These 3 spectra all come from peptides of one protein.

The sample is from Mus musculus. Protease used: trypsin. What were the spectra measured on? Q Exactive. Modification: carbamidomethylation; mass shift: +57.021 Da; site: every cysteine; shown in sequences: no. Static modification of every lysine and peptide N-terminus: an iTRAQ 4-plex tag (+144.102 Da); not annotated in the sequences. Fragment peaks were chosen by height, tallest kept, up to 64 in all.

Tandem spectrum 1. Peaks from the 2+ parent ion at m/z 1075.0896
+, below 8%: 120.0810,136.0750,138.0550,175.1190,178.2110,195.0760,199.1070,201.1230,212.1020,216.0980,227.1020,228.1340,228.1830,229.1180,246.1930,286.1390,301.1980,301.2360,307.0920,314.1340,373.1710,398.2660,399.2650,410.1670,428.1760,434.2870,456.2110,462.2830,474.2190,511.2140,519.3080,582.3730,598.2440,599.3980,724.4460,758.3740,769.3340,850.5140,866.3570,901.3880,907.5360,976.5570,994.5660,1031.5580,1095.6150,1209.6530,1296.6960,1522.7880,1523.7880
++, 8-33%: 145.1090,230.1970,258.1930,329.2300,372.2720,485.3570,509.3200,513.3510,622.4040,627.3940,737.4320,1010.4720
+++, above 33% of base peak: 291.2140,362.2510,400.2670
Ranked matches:
1. LAALNPESNTSGLDIFAK: 99%
Fragment annotation: 120.0810 = imm F | 145.1090 = whole tag | 199.1070 = int(PE-CO) | 201.1230 = int(LD-CO) | 212.1020 = int(NP) | 216.0980 = int(NT) | 227.1020 = int(PE) | 228.1340 = int(LN) | 229.1180 = int(LD) | 230.1970 = a1 | 258.1930 = b1 | 286.1390 = int(GLD) | 291.2140 = y1 | 301.2360 = a2 | 314.1340 = int(PES) | 329.2300 = b2 | 362.2510 = y2 | 372.2720 = a3 | 373.1710 = int(SGLD) | 400.2670 = b3 | 428.1760 = int(NPES) | 485.3570 = a4 | 509.3200 = y3 | 513.3510 = b4 | 599.3980 = a5 | 622.4040 = y4 | 627.3940 = b5 | 724.4460 = b6 | 737.4320 = y5 | 850.5140 = y6 | 907.5360 = y7 | 976.5570 = y8-H2O | 994.5660 = y8 | 1095.6150 = y9 | 1209.6530 = y10 | 1296.6960 = y11 | 1522.7880 = y13 | 1523.7880 = y13 iso1

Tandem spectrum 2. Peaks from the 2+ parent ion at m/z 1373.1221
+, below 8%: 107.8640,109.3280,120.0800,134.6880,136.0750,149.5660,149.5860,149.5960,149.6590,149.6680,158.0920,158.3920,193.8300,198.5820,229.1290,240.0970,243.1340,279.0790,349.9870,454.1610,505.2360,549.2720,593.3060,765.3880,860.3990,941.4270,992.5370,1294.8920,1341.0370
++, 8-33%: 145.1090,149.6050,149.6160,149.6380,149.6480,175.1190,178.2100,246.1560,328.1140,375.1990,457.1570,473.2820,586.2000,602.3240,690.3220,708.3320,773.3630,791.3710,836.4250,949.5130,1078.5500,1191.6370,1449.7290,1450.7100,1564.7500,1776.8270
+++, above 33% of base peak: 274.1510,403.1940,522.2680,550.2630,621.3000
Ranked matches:
1. EEFASTCPDDEEIELAYEQVAR: 99%
Fragment annotation: 120.0800 = imm F | 136.0750 = imm Y | 145.1090 = whole tag | 158.0920 = y1-NH3 | 175.1190 = y1 | 229.1290 = y2-NH3 | 243.1340 = int(EI) | 246.1560 = y2 | 274.1510 = b1 | 328.1140 = int(PDD) | 375.1990 = a2 | 403.1940 = b2 | 457.1570 = int(PDDE) | 473.2820 = y4 | 522.2680 = a3 | 550.2630 = b3 | 586.2000 = int(PDDEE) | 593.3060 = a4 | 602.3240 = y5 | 621.3000 = b4 | 690.3220 = b5-H2O | 708.3320 = b5 | 765.3880 = y6 | 791.3710 = b6-H2O | 836.4250 = y7 | 949.5130 = y8 | 1078.5500 = y9 | 1191.6370 = y10 | 1449.7290 = y12 | 1564.7500 = y13 | 1776.8270 = y15

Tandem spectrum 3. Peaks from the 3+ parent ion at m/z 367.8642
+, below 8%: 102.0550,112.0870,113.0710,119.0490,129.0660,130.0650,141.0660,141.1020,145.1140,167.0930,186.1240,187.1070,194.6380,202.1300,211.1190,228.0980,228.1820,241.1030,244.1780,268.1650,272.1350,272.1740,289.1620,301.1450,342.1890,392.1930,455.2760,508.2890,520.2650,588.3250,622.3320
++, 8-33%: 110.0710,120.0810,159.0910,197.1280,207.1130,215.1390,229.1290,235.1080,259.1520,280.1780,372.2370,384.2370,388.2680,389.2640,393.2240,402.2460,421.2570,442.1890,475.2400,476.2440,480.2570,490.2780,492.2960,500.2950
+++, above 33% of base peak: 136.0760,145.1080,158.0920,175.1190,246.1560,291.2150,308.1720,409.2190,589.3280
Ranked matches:
1. YLSNAYAR: 99%
Fragment annotation: 112.0870 = imm R-NH3 | 136.0760 = imm Y | 145.1080 = whole tag | 158.0920 = y1-NH3 | 175.1190 = y1 | 207.1130 = int(AY-CO) | 229.1290 = y2-NH3 | 235.1080 = int(AY) | 246.1560 = y2 | 280.1780 = a1 | 308.1720 = b1 | 392.1930 = y3-NH3 | 409.2190 = y3 | 421.2570 = b2 | 480.2570 = y4 | 490.2780 = b3-H2O | 508.2890 = b3 | 622.3320 = b4

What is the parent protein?
Chloride intracellular channel protein 1 (Clic1, Q9Z1Q5).

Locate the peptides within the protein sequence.
LAALNPESNTSGLDIFAK (96-113), YLSNAYAR (209-216), EEFASTCPDDEEIELAYEQVAR (217-238).

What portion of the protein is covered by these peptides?
20% of the sequence (48 out of 241 residues).